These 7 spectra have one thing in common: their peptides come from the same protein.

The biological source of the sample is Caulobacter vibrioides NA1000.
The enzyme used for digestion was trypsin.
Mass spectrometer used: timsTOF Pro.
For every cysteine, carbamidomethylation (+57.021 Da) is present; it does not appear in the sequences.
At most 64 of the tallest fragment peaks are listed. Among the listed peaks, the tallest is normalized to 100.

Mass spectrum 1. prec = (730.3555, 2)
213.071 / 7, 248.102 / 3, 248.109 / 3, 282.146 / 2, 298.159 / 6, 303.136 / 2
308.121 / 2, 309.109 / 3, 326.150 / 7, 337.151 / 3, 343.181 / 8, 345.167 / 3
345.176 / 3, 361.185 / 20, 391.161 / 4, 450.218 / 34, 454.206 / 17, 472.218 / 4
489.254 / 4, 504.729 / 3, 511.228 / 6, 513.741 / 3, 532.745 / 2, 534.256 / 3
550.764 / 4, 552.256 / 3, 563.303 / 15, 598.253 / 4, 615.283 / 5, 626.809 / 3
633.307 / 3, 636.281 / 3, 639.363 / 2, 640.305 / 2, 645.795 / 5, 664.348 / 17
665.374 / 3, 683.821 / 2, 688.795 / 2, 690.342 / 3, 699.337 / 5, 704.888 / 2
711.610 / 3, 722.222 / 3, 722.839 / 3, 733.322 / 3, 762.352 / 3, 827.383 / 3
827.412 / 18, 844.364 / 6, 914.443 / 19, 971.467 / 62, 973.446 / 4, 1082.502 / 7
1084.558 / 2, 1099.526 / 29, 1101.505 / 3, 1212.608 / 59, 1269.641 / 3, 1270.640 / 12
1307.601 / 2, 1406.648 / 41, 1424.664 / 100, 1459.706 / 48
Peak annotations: y4 at 450.22; y5 at 563.30; y6 at 664.35; y7 at 827.41; y8 at 914.44; y9 at 971.47; y10 at 1099.53; y11 at 1212.61; y12 at 1269.64; b2 at 248.10; b3 at 361.19; b6 at 633.31; y3-H2O at 345.18; y10-NH3 at 1082.50; y12-NH3(2+) at 626.81; b3-H2O at 343.18; b4-NH3 at 472.22; b6-H2O at 615.28; prec at 1459.71; int. GSY at 308.12
Peptide candidates:
#1 W(kyn)GLQGSYTISESK 90%

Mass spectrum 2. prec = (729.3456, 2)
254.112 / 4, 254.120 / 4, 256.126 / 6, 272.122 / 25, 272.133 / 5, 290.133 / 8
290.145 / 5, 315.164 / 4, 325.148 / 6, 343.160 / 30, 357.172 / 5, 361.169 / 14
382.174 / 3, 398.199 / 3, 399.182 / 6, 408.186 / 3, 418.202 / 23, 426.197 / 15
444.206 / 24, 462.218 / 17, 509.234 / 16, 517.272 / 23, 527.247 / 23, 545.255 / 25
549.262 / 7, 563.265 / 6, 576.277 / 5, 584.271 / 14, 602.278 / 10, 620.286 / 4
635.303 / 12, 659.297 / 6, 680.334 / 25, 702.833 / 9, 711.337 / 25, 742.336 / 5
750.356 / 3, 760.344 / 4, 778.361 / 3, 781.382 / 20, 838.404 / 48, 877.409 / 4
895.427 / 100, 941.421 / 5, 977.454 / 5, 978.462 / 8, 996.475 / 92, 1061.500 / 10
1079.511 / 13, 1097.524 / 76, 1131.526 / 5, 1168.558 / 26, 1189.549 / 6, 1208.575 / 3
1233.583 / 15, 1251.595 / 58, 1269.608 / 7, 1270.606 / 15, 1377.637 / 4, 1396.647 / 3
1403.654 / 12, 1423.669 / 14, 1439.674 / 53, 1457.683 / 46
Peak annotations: y2 at 290.15; y3 at 418.20; y4 at 517.27; y5 at 680.33; y6 at 781.38; y7 at 838.40; y8 at 895.43; y9 at 996.48; y10 at 1097.52; y10(2+) at 549.26; y12 at 1269.61; y12(2+) at 635.30; b3 at 290.13; b4 at 361.17; b5 at 462.22; b6 at 563.27; b7 at 620.29; b9 at 778.36; b10 at 941.42; b12 at 1168.56; y2-H2O at 272.13; y8-H2O at 877.41; y9-H2O at 978.46; y10-H2O at 1079.51; y11-NH3(2+) at 576.28; y12-H2O at 1251.60; b3-H2O at 272.12; b4-H2O at 343.16; b5-H2O at 444.21; b6-H2O at 545.26; b7-H2O at 602.28; b8-H2O at 659.30; b9-H2O at 760.34; a9 at 750.36; prec at 1457.68
Peptide candidates:
#1 TSTATTGGTYVQDR 99%

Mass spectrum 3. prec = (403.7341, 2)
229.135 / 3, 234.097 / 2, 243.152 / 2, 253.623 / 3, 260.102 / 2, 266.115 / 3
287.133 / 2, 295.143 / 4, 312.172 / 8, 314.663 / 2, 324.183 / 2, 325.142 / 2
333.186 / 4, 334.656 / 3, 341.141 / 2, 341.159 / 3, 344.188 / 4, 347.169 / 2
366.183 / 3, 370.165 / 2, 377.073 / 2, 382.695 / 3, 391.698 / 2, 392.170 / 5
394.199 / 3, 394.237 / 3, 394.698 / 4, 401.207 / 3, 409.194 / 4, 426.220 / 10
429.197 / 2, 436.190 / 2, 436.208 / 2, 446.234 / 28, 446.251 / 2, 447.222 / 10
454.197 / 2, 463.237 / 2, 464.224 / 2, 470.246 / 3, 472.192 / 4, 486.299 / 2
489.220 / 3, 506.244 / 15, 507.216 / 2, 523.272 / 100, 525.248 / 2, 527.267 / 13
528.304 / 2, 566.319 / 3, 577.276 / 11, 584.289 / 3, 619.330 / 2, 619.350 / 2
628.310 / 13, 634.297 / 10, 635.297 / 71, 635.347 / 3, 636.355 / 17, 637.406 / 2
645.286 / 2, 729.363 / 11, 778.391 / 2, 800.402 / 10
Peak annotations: y2 at 312.17; y3 at 426.22; y4 at 523.27; y5 at 636.36; y3-NH3 at 409.19; y4-NH3 at 506.24; y4-NH3(2+) at 253.62; y5-NH3 at 619.33
Peptide candidates:
#1 GLLPNHR 95%

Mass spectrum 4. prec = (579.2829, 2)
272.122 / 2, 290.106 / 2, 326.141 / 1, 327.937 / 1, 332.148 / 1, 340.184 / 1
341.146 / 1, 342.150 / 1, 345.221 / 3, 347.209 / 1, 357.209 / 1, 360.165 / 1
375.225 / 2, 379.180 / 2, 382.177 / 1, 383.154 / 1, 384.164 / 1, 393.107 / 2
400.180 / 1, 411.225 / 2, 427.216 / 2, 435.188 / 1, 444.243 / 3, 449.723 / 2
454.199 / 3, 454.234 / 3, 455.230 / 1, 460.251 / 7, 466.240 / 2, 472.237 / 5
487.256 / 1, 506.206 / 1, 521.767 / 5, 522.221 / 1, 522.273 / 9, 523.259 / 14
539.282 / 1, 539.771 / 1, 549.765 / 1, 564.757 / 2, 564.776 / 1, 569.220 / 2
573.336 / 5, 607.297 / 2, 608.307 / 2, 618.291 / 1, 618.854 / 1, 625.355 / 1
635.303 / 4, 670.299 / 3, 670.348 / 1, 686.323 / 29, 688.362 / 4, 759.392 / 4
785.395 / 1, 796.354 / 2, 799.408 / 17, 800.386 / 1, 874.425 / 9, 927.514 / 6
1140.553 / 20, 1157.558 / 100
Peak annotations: y4 at 466.24; y5 at 523.26; y6 at 686.32; y7 at 799.41; y9(2+) at 521.77; b4 at 472.24; b5 at 635.30; b3-H2O at 341.15; b4-H2O at 454.23; a4 at 444.24; prec at 1157.56
Peptide candidates:
#1 N(deam)DKLYGSFGR 99%

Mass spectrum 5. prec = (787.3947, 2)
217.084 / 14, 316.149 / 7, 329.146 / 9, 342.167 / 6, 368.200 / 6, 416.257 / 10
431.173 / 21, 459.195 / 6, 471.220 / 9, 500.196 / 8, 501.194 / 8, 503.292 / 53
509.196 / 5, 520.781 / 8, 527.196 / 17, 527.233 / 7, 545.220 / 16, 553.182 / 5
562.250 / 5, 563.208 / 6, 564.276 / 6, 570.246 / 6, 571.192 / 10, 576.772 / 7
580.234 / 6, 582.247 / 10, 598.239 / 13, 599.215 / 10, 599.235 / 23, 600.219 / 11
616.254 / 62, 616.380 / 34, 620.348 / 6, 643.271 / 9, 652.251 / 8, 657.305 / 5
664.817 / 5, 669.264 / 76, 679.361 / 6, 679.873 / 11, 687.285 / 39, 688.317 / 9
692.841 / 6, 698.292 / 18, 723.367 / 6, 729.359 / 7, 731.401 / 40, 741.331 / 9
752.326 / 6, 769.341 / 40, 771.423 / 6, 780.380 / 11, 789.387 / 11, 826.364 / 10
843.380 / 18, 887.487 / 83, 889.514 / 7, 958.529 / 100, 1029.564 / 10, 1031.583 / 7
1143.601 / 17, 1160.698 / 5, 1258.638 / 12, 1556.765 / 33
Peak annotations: y4 at 416.26; y5 at 503.29; y6 at 616.38; y7 at 731.40; y9 at 887.49; y10 at 958.53; y11 at 1029.56; y12 at 1143.60; y13 at 1258.64; y14(2+) at 679.36; b2 at 217.08; b3 at 316.15; b4 at 431.17; b5 at 545.22; b6 at 616.25; b7 at 687.29; b9 at 843.38; b6-H2O at 598.24; b6-NH3 at 599.24; b8-NH3 at 769.34; b9-NH3 at 826.36; int. VDN at 329.15
Peptide candidates:
#1 SEVDNAAVGN(deam)LSGIAR 95%

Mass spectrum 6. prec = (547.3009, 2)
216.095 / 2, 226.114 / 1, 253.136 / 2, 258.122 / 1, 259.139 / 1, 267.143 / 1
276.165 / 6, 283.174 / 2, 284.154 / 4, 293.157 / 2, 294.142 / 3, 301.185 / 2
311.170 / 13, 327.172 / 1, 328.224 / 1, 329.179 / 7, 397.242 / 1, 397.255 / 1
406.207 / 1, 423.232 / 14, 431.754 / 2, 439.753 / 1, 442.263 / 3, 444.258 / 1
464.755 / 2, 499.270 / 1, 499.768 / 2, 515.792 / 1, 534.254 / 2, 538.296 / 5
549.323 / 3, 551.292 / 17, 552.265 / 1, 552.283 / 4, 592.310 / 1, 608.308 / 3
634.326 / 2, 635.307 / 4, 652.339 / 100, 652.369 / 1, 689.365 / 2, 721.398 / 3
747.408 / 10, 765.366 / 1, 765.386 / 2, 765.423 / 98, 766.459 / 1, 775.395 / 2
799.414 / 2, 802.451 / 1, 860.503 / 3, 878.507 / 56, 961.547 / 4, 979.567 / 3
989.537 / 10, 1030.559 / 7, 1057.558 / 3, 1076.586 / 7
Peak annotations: y2 at 276.17; y3 at 423.23; y4 at 551.29; y5 at 652.34; y6 at 765.42; y7 at 878.51; y7(2+) at 439.75; y8 at 979.57; b2 at 216.10; b3 at 329.18; b4 at 442.26; y2-NH3 at 259.14; y3-NH3 at 406.21; y4-NH3 at 534.25; y4-H2O(2+) at 267.14; y5-H2O at 634.33; y5-NH3 at 635.31; y6-H2O at 747.41; y7-H2O at 860.50; y8-H2O at 961.55; b3-H2O at 311.17; a3 at 301.19; prec-H2O(2+) at 538.30
Peptide candidates:
#1 NTLLTQFTR 99%

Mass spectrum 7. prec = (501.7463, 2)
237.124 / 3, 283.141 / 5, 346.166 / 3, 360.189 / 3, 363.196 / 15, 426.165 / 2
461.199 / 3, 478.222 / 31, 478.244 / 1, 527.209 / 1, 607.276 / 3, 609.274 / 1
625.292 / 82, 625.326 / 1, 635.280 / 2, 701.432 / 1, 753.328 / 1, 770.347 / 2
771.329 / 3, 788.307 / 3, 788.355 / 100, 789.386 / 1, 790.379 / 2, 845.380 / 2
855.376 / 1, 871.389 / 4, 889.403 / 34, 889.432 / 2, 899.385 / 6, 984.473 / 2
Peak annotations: y3 at 363.20; y4 at 478.22; y5 at 625.29; y6 at 788.36; y7 at 889.40; y4-NH3 at 461.20; y5-H2O at 607.28; y6-H2O at 770.35; y6-NH3 at 771.33; y7-H2O at 871.39; b3-H2O at 360.19; int. YFD at 426.17; int. TYFD at 527.21
Peptide candidates:
#1 LTYFDTSR 99%

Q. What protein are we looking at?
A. OAR protein (CCNA_00974, A0A0H3C6X0).

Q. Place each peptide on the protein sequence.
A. TSTATTGGTYVQDR (333-346), LTYFDTSR (368-375), SEVDNAAVGNLSGIAR (429-444), NTLLTQFTR (499-507), NDKLYGSFGR (609-618), WGLQGSYTISESK (841-853), GLLPNHR (886-892).

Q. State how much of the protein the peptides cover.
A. A total of 77 of 1055 residues (7%).